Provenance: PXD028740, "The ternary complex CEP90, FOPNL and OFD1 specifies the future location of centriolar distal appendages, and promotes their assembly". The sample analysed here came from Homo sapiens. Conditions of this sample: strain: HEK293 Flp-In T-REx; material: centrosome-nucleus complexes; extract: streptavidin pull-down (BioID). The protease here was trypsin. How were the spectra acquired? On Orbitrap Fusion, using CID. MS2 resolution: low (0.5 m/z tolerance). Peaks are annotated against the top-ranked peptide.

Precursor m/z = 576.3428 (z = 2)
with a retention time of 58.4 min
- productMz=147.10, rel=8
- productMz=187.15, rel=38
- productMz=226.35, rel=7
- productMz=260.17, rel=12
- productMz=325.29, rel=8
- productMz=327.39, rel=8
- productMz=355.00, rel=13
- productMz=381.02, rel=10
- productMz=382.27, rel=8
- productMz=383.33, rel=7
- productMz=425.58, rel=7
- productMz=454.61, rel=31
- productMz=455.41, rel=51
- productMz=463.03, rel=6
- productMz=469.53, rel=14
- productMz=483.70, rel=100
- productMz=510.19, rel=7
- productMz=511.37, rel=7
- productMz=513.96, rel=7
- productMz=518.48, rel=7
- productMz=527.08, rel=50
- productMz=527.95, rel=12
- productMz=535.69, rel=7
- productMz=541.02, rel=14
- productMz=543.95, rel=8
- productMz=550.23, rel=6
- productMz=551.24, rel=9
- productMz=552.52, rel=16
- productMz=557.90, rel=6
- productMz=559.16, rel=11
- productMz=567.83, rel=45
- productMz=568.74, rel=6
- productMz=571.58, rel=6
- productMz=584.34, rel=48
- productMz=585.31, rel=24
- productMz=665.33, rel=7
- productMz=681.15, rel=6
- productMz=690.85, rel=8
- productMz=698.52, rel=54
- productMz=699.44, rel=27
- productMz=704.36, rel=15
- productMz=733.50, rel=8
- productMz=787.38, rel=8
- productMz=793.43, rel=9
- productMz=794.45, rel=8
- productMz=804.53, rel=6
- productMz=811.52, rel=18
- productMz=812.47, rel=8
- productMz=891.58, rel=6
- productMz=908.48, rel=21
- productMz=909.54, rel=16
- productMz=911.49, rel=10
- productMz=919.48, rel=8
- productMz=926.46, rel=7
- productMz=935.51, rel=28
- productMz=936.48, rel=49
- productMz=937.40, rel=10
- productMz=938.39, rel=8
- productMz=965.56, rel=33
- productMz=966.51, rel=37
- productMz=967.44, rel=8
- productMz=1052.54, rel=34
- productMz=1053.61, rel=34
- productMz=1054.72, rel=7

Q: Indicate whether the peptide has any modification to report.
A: The answer is no.

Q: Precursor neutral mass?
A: Taking the proton mass 1.00728 off the m/z and then multiplying by 2 gives 1150.671 Da.

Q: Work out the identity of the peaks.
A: y1 = 147.10, y2 = 260.17, y5 = 584.34, y6 = 698.52, y7 = 811.52, y8 = 908.48, y9 = 965.56, y9++ = 483.70, y10 = 1052.54, y10++ = 527.08, b2 = 187.15, b7 = 665.33, b8 = 793.43, y8-NH3 = 891.58, b6-H2O = 550.23, b6-NH3 = 551.24, y5 iso1 = 585.31, y6 iso1 = 699.44, y7 iso1 = 812.47

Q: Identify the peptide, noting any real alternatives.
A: VSGPINPQVLK
Posterior probability: 0.99

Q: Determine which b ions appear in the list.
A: b2, b7 and b8.